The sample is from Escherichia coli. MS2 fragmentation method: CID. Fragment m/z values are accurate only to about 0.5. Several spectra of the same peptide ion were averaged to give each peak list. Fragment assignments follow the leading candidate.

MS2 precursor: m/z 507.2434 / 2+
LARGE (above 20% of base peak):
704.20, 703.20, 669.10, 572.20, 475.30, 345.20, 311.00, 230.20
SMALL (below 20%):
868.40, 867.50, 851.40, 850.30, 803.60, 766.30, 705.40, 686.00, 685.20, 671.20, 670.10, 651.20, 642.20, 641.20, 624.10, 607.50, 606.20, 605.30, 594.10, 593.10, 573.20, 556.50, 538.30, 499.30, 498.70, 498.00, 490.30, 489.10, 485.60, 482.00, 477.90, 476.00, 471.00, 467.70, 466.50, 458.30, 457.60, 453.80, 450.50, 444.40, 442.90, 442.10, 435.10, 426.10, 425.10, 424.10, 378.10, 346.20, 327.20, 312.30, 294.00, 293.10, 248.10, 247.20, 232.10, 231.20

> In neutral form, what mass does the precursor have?
Using (m/z − 1.00728) × 2, the mass is 1012.472 Da.

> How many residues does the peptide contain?
A total of 9 residues.

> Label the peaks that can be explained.
y3 +PTK at 345.20, y4 +I at 458.30, y6 +GG at 572.20, y7 +M at 703.20, y8 +M(+15.99) at 850.30, y8 2+ at 426.10, b2 +YM(+15.99) at 311.00, b3 +M at 442.10, b6 +GGI at 669.10, y7-H2O at 685.20, b2-H2O at 293.10, b6-H2O at 651.20, prec-H2O 2+ at 498.00, y6 isotope at 573.20, b6 isotope at 670.10, y7 isotope at 704.20, y8 isotope at 851.40

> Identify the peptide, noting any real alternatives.
1) YM(+15.99)MGGIPTK (confidence 99%)